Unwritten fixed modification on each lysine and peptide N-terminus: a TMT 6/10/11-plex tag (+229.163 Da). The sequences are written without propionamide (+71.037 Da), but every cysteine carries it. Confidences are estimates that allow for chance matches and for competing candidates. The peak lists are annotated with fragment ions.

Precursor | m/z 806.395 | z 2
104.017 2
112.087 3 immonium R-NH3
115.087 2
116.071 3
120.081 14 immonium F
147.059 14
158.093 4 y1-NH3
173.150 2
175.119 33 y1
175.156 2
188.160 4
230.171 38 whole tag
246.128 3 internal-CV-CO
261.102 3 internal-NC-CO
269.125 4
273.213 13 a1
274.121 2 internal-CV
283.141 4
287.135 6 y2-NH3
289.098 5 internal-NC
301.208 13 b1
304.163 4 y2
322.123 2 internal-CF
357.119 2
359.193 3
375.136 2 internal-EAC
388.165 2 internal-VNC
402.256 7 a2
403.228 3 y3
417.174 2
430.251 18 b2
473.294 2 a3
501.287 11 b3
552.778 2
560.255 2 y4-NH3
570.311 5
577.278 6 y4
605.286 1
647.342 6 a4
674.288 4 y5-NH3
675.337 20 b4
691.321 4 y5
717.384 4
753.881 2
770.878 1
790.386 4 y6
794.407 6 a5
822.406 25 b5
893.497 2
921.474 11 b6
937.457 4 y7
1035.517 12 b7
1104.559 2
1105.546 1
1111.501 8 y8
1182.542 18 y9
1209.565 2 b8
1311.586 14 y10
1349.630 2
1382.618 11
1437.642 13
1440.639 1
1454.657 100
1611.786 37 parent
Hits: {"AEACFVNCVER": "99%"}
Modifications: only the fixed ones; Formula: C65[13C]4H111N18[15N]O21S2; Calculated mass: 1610.7748 Da; Intensity explained: 66%; Cleavages seen: 10 of 10; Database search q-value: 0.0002; Source protein: Mitochondrial import inner membrane translocase subunit Tim8 A (Timm8a1, Q9WVA2); Order not shown by the fragments: none

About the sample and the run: This sample is of Mus musculus origin. Experimental condition: material: brain myelin; mixed conditions: wild type and FA2H knockout at 6, 13 and 17 months. The proteins were cleaved with trypsin. The measurements were made on LTQ Orbitrap Velos. Peaks come from MaxQuant's processed lists, in which most multiply charged fragments are given as 1+.